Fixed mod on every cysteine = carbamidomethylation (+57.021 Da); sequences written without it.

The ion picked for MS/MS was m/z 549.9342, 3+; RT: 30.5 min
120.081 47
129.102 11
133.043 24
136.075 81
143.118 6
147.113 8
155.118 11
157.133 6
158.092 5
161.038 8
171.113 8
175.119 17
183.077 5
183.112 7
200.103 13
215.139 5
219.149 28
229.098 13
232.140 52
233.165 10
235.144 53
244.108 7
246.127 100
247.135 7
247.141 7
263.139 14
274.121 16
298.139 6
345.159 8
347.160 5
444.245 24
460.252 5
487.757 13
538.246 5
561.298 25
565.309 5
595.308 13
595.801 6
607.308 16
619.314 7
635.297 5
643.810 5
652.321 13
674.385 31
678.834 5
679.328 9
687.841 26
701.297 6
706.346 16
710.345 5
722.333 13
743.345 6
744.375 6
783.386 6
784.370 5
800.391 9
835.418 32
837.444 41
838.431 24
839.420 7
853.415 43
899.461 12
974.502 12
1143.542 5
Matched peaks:
175.119: y1 +R
232.140: y2 +G
460.252: y4 +LD
561.298: y5 +T
674.385: y6 +I
837.444: y7 +Y
974.502: y8 +H
487.757: y8^2+
652.321: y12^2+
687.841: y13^2+ +A
744.375: y14^2+ +L
274.121: b2 +CL
345.159: b3 +A
158.092: y1-NH3
643.810: y12-NH3^2+
678.834: y13-H2O^2+
679.328: y13-NH3^2+
133.043: a1
246.127: a2
215.139: IT internal
136.075: immonium Y
Candidates:
1) CLANGGTHYITLDGR (0.99)
Modified residues: only the fixed ones
Error: -1.6 ppm
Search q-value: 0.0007
Order not fixed by the main ion series: N4-T7, L12-D13

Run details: Proteolysis was carried out with trypsin. Instrument used: Q Exactive HF. Fragmentation used: HCD.